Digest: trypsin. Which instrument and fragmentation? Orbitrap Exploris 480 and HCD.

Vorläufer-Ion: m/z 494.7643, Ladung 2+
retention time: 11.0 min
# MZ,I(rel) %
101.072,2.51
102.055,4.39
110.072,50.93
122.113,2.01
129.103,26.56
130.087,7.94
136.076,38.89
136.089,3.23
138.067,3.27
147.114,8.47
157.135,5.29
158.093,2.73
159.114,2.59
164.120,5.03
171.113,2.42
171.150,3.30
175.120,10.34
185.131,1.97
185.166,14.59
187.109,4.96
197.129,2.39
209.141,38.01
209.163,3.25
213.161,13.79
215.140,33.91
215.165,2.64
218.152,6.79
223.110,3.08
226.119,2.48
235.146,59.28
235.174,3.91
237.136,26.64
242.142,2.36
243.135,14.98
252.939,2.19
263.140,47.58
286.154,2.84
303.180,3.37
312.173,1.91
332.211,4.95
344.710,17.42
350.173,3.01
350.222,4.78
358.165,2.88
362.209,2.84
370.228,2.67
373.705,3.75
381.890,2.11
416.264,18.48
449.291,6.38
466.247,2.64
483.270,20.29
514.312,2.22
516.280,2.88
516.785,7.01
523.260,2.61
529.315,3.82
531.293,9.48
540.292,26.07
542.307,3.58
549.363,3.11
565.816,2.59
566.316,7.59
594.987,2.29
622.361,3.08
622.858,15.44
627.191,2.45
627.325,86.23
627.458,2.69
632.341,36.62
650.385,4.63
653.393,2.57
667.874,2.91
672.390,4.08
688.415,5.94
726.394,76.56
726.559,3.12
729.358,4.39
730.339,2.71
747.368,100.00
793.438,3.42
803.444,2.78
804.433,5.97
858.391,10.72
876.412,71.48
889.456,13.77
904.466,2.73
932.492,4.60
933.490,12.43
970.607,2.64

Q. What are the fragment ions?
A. 175.120 (y1+ +R), 483.270 (y5+), 242.142 (y5++), 540.292 (y6+ +G), 627.325 (y7+ +S), 726.394 (y8+ +V), 889.456 (y9+ +Y), 263.140 (b2+ +VY), 362.209 (b3+ +V), 158.093 (y1-NH3+), 466.247 (y5-NH3+), 523.260 (y6-NH3+), 235.146 (a2+), 350.173 (internal YVS), 136.076 (imm(Y))

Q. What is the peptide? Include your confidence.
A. VYVSGPGPGR
Assignment confidence: fairly high, 90%
Likely also present: HVLVVEDSRVQAK (3+), giving 147.114 (y1+), 218.152 (y2+), 237.136 (b2+), 350.222 (b3+), 449.291 (b4+), 688.415 (y6+), 803.444 (y7+)